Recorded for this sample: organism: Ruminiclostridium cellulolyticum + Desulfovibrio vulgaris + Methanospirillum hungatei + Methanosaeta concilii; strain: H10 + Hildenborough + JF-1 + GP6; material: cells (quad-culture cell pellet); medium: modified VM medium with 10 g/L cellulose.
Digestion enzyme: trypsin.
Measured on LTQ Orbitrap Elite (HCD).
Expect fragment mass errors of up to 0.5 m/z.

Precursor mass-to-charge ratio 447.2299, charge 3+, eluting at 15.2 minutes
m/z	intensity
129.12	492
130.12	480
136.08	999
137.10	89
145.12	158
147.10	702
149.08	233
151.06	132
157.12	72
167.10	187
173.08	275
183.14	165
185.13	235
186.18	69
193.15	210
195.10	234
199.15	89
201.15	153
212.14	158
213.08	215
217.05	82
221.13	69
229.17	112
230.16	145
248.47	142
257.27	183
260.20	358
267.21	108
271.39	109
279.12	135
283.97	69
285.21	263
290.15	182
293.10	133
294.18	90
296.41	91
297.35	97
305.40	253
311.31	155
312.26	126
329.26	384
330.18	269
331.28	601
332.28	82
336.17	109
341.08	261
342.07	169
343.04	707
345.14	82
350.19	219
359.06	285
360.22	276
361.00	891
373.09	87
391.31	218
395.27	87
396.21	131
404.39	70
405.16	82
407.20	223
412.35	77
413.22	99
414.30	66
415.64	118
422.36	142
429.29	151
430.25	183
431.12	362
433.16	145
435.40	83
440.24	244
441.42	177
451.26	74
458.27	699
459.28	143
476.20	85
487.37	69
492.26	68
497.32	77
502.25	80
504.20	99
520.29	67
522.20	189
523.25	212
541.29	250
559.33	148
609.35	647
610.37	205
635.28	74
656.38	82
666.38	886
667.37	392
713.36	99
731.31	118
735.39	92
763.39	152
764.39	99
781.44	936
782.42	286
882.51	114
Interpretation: KTVETDGYDAIK
Posterior probability: 0.99
Other contenders: -
Chemical formula: C58H94N14O22 | Monoisotopic mass: 1338.6667 Da | Precursor mass error: +0.9 ppm | Bonds covered: 9 of 11 | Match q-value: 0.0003 | From protein: Large ribosomal subunit protein uL3 (rplC, B8I7X9) | Location: 39-50 | Taxon: Ruminiclostridium cellulolyticum | Observed mass: 1338.668 Da
Fragment assignments: 147.10 y1+ +K, 260.20 y2+ +I, 331.28 y3+ +A, 609.35 y5+ +YD, 666.38 y6+ +G, 781.44 y7+ +D, 391.31 y7++, 882.51 y8+ +T, 230.16 b2+ +KT, 329.26 b3+ +V, 458.27 b4+ +E, 559.33 b5+ +T, 731.31 b7+ +DG, 129.12 y1-H2O+, 429.29 y4-NH3+, 212.14 b2-H2O+, 440.24 b4-H2O+, 656.38 b6-H2O+, 136.08 imm(Y), 459.28 b4+ 13C, 610.37 y5+ 13C, 667.37 y6+ 13C, 782.42 y7+ 13C